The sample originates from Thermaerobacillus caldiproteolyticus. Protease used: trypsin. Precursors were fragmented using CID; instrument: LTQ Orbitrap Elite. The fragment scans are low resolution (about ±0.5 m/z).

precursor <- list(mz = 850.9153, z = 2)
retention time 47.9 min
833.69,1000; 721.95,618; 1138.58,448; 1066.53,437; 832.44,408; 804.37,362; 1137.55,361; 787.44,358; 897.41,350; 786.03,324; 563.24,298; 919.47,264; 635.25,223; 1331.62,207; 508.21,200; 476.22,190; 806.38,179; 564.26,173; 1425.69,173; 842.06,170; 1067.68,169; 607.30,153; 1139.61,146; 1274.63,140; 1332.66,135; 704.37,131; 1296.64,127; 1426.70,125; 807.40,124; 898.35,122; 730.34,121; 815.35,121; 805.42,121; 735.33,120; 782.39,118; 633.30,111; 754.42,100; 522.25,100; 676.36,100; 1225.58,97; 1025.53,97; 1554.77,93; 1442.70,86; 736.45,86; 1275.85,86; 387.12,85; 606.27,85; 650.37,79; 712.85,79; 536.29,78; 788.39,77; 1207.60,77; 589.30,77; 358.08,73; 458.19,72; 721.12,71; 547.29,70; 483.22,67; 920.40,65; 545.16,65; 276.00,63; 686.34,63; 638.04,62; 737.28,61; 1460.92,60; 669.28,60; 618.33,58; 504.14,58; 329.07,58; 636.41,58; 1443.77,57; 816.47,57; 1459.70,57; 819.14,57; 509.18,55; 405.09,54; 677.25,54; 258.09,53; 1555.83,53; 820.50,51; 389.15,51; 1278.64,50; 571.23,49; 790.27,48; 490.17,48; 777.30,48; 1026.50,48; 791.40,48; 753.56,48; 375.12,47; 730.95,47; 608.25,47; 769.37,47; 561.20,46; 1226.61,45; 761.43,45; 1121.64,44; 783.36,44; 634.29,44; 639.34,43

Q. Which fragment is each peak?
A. y3+ +EEK 405.09; y4+ +A 476.22; y5+ +S 563.24; y6+ +L 676.36; y7+ +Q 804.37; y8+ +D 919.47; y9+ +F 1066.53; y10+ +A 1137.55; y11+ +H 1274.63; y12+ +G 1331.62; y13+ +Q 1459.70; y13++ 730.34; b5+ 564.26; b6+ +A 635.25; b7+ +F 782.39; b8+ +D 897.41; b9+ +Q 1025.53; b10+ +L 1138.58; b11+ +S 1225.58; b12+ +A 1296.64; b13+ +E 1425.69; b14+ +E 1554.77; y2-H2O+ 258.09; y3-H2O+ 387.12; y4-H2O+ 458.19; y5-H2O+ 545.16; y13-NH3+ 1442.70; b5-NH3+ 547.29; b6-NH3+ 618.33; b11-H2O+ 1207.60; b12-H2O+ 1278.64; a5+ 536.29; a6+ 607.30; a7+ 754.42; p-H2O++ 842.06; b6+ isotope 636.41; y6+ isotope 677.25; b7+ isotope 783.36; y7+ isotope 805.42; b8+ isotope 898.35; y8+ isotope 920.40; b9+ isotope 1026.50; y9+ isotope 1067.68; b10+ isotope 1139.61; b11+ isotope 1226.61; y12+ isotope 1332.66; b13+ isotope 1426.70; y13-NH3+ isotope 1443.77; b14+ isotope 1555.83

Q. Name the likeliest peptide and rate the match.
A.
#1 LQQGHAFDQLSAEEK (prob. 99%)

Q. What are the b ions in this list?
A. b5, b6, b7, b8, b9, b10, b11, b12, b13 and b14.